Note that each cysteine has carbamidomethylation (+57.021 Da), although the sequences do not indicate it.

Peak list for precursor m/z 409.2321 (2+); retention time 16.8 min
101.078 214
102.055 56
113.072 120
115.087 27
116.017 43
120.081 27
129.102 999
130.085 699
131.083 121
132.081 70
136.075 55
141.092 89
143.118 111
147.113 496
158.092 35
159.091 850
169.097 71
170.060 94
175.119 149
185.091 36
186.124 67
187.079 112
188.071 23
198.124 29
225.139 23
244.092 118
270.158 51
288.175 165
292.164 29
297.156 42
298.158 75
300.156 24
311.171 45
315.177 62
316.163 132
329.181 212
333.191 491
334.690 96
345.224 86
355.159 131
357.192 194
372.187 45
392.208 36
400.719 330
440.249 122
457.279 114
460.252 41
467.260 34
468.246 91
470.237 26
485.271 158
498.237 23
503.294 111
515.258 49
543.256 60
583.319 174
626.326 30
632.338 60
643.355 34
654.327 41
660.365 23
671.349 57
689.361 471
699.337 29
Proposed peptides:
1. KGEGIWK 99%
Monoisotopic mass: 816.4494 Da
Mass error: +0.3 ppm
Matched intensity: 68%
Bond coverage: 6 of 6
Source protein: Protein C3orf33 (C3orf33, Q6P1S2)
Protein's organism: Homo sapiens
Stretches of unproven order: none
Assignments: 147.113 y1 +K | 333.191 y2 +W | 503.294 y4 +GI | 632.338 y5 +E | 689.361 y6 +G | 186.124 b2 +KG | 372.187 b4 +EG | 485.271 b5 +I | 671.349 b6 +W | 129.102 y1-18 | 130.085 y1-17 | 316.163 y2-17 | 169.097 b2-17 | 297.156 b3-18 | 355.159 b4-17 | 467.260 b5-18 | 468.246 b5-17 | 654.327 b6-17 | 457.279 a5 | 643.355 a6 | 400.719 parent-17(2+) | 244.092 internal GEG | 300.156 internal EGI | 357.192 internal GIW | 102.055 imm E | 159.091 imm W

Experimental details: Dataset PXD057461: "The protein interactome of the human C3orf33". The sample is from Homo sapiens. Sample details: strain: U2OS; material: cells; genotype: stable expression of 3xFlag-tagged C3orf33; treatment: anti-Flag affinity purification; medium: DMEM high glucose with 10% FBS; extract: anti-Flag bead eluate (3xFlag peptide competition). The digest was prepared with trypsin. Source instrument: Q Exactive.